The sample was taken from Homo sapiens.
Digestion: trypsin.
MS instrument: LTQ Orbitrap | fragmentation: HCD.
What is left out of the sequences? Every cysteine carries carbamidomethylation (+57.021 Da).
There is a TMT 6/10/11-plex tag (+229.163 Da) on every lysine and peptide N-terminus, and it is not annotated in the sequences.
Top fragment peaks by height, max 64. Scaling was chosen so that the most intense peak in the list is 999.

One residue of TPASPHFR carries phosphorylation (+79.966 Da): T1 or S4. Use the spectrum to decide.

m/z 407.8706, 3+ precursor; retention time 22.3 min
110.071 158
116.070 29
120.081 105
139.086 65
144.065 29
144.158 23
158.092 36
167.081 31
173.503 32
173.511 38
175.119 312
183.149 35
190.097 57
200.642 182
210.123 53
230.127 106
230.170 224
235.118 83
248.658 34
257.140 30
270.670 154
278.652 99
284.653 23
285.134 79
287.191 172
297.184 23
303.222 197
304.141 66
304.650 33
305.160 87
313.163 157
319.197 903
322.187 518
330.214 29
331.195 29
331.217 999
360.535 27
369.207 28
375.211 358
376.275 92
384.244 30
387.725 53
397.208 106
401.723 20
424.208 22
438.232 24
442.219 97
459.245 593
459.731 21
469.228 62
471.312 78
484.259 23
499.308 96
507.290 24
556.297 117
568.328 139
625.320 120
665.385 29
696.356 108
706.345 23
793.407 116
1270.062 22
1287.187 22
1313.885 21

S4 is the modified position, so the peptide reads TPAS[Phospho]PHFR. Take b1 at 331.217 and b3 at 499.308: this evidence fits S4 and not T1.

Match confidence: very strong
Fragment annotation: immonium H 110.071, immonium F 120.081, y1-NH3 158.092, y1 175.119, y3++ 230.127, whole tag 230.170, PH internal 235.118, HF-CO internal 257.140, y4++ 278.652, HF internal 285.134, a1 303.222, y2-NH3 305.160, y5-H3PO4++ 313.163, y2 322.187, b1 331.217, precursor-H3PO4+++ 375.211, y7-H3PO4++ 397.208, b6-H3PO4++ 401.723, y3-NH3 442.219, y3 459.245, a3 471.312, b3 499.308, y4 556.297, b4-H3PO4 568.328, y5-H3PO4 625.320, b5-H3PO4 665.385, y6-H3PO4 696.356, y7-H3PO4 793.407